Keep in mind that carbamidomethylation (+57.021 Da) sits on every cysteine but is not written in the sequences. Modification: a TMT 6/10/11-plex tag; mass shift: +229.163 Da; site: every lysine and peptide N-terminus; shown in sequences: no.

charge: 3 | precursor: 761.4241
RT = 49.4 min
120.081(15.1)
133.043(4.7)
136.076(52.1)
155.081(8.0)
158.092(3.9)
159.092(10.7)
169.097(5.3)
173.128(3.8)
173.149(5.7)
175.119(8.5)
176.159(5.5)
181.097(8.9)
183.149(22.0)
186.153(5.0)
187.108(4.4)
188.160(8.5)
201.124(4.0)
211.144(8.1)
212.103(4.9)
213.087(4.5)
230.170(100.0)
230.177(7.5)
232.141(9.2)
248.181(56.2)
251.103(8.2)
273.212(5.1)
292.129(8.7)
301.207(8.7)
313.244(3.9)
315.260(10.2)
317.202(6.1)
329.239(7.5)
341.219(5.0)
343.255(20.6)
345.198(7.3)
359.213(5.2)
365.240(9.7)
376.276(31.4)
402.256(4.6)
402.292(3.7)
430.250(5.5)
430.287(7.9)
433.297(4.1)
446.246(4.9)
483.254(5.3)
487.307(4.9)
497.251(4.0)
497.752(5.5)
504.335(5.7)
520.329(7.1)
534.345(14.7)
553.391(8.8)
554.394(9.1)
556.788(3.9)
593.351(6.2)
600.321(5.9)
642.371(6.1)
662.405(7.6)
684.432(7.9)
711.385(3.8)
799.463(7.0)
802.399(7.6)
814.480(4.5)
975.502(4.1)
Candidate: DTPVCLLAVLGEQHSGK
Match confidence: high
Chemical formula: C94[13C]8H170N24[15N]2O30S
Theoretical neutral mass: 2281.2506 Da
Mass error: -0.1 ppm
Explained intensity: 27%
Backbone bonds with an ion: 7 of 16
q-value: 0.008
Protein: RING finger protein 112 (Rnf112, O70418)
Residues: 166-182
Precursor neutral mass: 2281.250 Da
Order not shown by the fragments: P3-V4, L6-H14
Ions assigned:
133.04: imm C(cam)
230.17: tag ion
317.20: a1+
345.20: b1+
376.28: y1+
433.30: y2+
446.25: b2+
520.33: y3+
642.37: b4+
802.40: b5+

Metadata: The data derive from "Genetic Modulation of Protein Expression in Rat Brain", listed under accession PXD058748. Source organism: Rattus norvegicus. The sample: material: whole brain. Protease used: trypsin. Instrument: Orbitrap Fusion (fragmentation by HCD).